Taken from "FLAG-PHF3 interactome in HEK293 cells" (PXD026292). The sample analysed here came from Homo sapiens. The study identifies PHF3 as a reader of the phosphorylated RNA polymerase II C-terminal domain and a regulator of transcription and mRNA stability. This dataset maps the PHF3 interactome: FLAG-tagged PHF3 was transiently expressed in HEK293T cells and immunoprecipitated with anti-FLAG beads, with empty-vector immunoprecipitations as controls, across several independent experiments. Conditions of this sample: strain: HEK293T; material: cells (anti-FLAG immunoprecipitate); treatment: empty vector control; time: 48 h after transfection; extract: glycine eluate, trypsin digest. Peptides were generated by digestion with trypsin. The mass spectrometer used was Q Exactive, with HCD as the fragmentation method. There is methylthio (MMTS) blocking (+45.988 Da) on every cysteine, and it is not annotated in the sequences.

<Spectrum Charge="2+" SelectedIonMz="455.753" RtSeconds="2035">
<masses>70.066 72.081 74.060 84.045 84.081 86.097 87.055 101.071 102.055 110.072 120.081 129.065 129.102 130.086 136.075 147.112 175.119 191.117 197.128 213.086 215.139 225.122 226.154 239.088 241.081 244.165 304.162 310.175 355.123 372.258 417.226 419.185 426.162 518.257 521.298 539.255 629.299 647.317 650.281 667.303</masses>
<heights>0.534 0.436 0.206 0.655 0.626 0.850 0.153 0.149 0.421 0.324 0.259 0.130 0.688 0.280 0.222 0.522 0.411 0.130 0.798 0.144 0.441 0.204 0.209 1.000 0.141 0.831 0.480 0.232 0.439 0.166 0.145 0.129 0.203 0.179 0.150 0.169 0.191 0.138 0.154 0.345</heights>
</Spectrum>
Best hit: (-17.03)-QENALKPK (99%)
Modifications: cyclisation to pyroglutamate on the N-terminus; Theoretical neutral mass: 909.4920 Da; Share of listed intensity explained: 50%; Backbone bonds with an ion: 6 of 7; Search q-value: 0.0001; Protein match: Large ribosomal subunit protein mL52 (MRPL52, Q86TS9); Location: 105-112; Organism: Homo sapiens
Identified fragments: 147.112 -> y(1), 244.165 -> y(2), 372.258 -> y(3), 241.081 -> b(2), 355.123 -> b(3), 426.162 -> b(4), 129.102 -> y(1)-H2O, 130.086 -> y(1)-NH3, 226.154 -> y(2)-H2O, 84.045 -> a(1), 213.086 -> a(2), 70.066 -> immonium P, 84.081 -> immonium K-NH3, 86.097 -> immonium L/I, 87.055 -> immonium N, 101.071 -> immonium Q, 102.055 -> immonium E